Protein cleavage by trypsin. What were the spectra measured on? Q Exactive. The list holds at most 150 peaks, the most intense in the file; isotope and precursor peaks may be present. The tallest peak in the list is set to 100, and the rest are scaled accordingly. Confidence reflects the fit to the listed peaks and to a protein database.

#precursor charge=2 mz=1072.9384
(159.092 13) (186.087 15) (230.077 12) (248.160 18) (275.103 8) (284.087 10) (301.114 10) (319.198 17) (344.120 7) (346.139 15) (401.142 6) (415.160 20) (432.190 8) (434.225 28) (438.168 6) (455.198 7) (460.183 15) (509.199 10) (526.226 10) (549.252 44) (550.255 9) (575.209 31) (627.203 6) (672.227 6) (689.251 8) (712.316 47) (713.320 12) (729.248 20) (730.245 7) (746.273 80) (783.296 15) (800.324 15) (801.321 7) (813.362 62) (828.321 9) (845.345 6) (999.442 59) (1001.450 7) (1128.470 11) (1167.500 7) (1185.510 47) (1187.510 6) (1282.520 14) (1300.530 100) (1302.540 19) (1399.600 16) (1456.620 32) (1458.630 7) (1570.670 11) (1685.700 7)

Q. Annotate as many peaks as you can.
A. 248.160 y2 +TK | 319.198 y3 +A | 434.225 y4 +D | 549.252 y5 +D | 712.316 y6 +Y | 813.362 y7 +T | 999.442 y8 +W | 1185.510 y10 +GE | 1300.530 y11 +D | 1399.600 y12 +V | 1456.620 y13 +G | 1570.670 y14 +N | 1685.700 y15 +D | 275.103 b2 +(-17.03)-QY | 346.139 b3 +A | 460.183 b4 +N | 575.209 b5 +D | 689.251 b6 +N | 746.273 b7 +G | 845.345 b8 +V | 1167.500 y10-H2O | 1282.520 y11-H2O | 672.227 b6-NH3 | 729.248 b7-NH3 | 828.321 b8-NH3 | 432.190 a4 | 186.087 int. AN | 230.077 int. ND | 301.114 int. AND | 344.120 int. NDN | 401.142 int. NDNG | 415.160 int. ANDN | 159.092 imm(W) | 550.255 y5 isotope | 713.320 y6 isotope | 730.245 b7-NH3 isotope

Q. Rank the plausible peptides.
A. (-17.03)-QYANDNGVDGEWTYDDATK
ID confidence: almost certain, 99%
Other possibilities: none found